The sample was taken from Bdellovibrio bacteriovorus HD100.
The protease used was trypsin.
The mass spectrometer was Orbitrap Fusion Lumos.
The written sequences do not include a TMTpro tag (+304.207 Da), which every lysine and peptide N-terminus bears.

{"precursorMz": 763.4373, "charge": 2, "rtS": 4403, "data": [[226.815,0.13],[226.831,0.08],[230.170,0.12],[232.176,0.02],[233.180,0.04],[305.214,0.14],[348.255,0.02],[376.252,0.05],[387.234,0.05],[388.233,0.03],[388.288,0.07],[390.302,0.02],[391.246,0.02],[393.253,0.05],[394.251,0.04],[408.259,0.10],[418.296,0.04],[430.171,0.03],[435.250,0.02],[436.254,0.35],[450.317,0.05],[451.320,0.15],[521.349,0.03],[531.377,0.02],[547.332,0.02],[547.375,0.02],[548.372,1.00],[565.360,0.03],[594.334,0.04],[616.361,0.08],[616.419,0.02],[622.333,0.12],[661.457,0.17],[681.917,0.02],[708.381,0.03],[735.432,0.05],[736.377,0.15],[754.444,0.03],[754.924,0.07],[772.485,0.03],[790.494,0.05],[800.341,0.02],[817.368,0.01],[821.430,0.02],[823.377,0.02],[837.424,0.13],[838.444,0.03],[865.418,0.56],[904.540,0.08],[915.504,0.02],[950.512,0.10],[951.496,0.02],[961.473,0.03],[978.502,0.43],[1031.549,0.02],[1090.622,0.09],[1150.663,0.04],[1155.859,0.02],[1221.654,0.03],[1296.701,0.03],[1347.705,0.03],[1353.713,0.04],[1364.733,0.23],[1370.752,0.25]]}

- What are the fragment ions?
  451.320 -> y1, 548.372 -> y2, 661.457 -> y3, 790.494 -> y4, 904.540 -> y5, 1090.622 -> y6, 436.254 -> b1, 622.333 -> b2, 736.377 -> b3, 865.418 -> b4, 978.502 -> b5, 772.485 -> y4-H2O, 961.473 -> b5-NH3, 408.259 -> a1, 594.334 -> a2, 708.381 -> a3, 837.424 -> a4, 950.512 -> a5, 754.924 -> parent-NH3++, 430.171 -> internal-WNE, 305.214 -> cleaved tag

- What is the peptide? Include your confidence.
  MWNELPK
Confidence: near certain, 99%

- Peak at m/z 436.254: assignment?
  The peak at m/z 436.254 belongs to b1, i.e. the first residue (M), charge 1+.

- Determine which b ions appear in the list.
  b1, b2, b3, b4 and b5.

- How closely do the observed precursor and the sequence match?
  The m/z calculates to 763.4383, so the error is -1.3 ppm.

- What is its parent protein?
  Glycerol-3-phosphate transporter (glpT, Q6ML66), residues 474 to 480.